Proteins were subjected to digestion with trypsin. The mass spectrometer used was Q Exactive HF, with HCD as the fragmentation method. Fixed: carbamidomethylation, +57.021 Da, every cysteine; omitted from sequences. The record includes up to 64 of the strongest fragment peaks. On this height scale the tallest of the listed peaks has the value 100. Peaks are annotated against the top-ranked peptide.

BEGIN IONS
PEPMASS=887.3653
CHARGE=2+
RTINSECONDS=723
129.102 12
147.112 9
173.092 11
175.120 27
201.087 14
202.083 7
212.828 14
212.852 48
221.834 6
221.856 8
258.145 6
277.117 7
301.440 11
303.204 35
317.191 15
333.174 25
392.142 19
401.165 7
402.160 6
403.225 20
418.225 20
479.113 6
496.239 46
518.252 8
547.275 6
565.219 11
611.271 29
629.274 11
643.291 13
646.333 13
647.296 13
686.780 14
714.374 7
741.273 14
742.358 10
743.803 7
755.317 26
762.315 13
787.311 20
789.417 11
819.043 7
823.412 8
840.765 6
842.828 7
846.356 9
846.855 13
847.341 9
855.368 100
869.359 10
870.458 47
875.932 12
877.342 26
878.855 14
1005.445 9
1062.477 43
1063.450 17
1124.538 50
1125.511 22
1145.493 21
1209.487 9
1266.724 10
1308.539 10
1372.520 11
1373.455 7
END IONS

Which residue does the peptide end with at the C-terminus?
Arginine, R.

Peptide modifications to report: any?
The answer is yes: oxidation on M6.

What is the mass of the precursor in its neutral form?
(m/z − 1.00728) × 2 = 1772.716 Da.

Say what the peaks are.
175.120 y1 | 403.225 y3 | 518.252 y4 | 647.296 y5 | 762.315 y6 | 877.342 y7 | 1005.445 y8 | 1062.477 y9 | 1209.487 y10 | 686.780 y11++ | 743.803 y12++ | 787.311 y13++ | 201.087 b2 | 402.160 b4 | 565.219 b5 | 629.274 y5-H2O | 1145.493 y10-CH4SO | 755.317 y13-CH4SO++ | 842.828 y14-H2O++ | 173.092 a2 | 878.855 prec-NH3++

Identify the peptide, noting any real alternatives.
#1 AESNYM[Oxidation]GKDDEDLDR: near certain, 99%

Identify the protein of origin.
Tetraspanin (tspan6, Q7SXT2), residues 129 to 143.

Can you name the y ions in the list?
y1, y3, y4, y5, y6, y7, y8, y9, y10, y11, y12 and y13.

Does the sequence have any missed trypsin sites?
It contains 1, located after K8.

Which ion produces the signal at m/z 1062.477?
The ion observed at m/z 1062.477 is y9. It represents the last 9 residues (GKDDEDLDR), charge 1+.